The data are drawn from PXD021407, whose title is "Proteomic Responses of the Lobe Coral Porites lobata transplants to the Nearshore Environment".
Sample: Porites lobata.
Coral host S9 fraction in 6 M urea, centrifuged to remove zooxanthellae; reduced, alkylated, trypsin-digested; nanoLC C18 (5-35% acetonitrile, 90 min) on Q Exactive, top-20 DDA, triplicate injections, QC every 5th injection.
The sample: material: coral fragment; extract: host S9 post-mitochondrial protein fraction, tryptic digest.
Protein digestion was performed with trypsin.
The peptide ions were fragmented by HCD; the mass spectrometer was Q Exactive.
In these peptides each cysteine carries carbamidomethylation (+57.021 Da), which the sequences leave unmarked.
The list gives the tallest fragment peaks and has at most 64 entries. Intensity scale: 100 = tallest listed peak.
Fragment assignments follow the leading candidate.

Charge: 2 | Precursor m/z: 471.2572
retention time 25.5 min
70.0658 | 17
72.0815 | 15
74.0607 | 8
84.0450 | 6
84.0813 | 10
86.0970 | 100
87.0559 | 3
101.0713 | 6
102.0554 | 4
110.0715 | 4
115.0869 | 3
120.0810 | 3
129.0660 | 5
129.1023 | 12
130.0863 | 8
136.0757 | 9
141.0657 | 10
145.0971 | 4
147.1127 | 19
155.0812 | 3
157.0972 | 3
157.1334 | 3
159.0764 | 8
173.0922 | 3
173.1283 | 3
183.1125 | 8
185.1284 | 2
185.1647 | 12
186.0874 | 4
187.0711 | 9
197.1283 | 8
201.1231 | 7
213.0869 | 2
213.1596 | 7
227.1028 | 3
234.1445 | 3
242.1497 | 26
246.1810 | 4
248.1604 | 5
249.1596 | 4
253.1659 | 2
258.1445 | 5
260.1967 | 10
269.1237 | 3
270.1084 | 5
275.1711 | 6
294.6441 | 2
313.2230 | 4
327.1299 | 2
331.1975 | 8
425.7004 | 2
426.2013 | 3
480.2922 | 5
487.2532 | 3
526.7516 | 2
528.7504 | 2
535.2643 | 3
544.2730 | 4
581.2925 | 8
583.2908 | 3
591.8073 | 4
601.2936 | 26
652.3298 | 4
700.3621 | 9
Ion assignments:
| m/z | ion |
|---|---|
| 147.1127 | y1 |
| 275.1711 | y2 |
| 487.2532 | y4 |
| 544.2730 | y5 |
| 601.2936 | y6 |
| 700.3621 | y7 |
| 129.0660 | b2 |
| 242.1497 | b3 |
| 129.1023 | y1-H2O |
| 130.0863 | y1-NH3 |
| 258.1445 | y2-NH3 |
| 101.0713 | a2 |
| 155.0812 | int GP |
| 157.0972 | int VG |
| 157.1334 | int AL-CO |
| 185.1284 | int AL |
| 185.1647 | int LV-CO |
| 213.0869 | int PD |
| 213.1596 | int LV |
| 270.1084 | int GPD |
| 327.1299 | int GGPD |
| 70.0658 | immonium P |
| 72.0815 | immonium V |
| 84.0450 | immonium Q-NH3 |
| 84.0813 | immonium K-NH3 |
| 86.0970 | immonium L/I |
Best candidate: GALVGGPDQK
Certainty: 0.99
Modifications: none; Theoretical neutral mass: 940.4978 Da; Bonds covered: 7 of 9; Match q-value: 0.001; Protein: Endoglucanase (PLOB_00040227, A0ABN8P9B0); Species: Porites lobata; Order taken from the database: G1-A2, P7-D8